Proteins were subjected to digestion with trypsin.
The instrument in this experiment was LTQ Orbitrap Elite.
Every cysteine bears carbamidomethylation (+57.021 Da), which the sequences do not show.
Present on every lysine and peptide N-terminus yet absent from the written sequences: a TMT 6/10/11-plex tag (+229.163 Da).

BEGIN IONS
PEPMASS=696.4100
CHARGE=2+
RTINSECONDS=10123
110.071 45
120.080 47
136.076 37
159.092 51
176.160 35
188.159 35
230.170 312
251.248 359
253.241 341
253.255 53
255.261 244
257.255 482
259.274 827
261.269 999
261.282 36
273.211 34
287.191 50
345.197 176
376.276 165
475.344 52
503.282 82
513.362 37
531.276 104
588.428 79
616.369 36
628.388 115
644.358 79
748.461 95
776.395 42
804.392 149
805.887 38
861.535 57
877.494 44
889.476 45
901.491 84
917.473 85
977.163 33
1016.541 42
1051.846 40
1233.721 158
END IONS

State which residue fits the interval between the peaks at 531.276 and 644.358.
It works out to 113.082, which fits leucine or isoleucine (L/I) (residue mass 113.084).

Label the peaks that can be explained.
| m/z | ion |
|---|---|
| 376.276 | y1 |
| 475.344 | y2 |
| 588.428 | y3 |
| 748.461 | y4 |
| 861.535 | y5 |
| 345.197 | b1 |
| 531.276 | b2 |
| 644.358 | b3 |
| 804.392 | b4 |
| 917.473 | b5 |
| 1016.541 | b6 |
| 503.282 | a2 |
| 616.369 | a3 |
| 776.395 | a4 |
| 889.476 | a5 |
| 159.092 | imm W |
| 230.170 | cleaved tag |

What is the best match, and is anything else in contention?
DWLCLVK
Chance of being right: 0.99
Other contenders: none

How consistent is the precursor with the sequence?
Expected m/z 696.4097; deviation +0.4 ppm.

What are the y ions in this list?
y1, y2, y3, y4 and y5.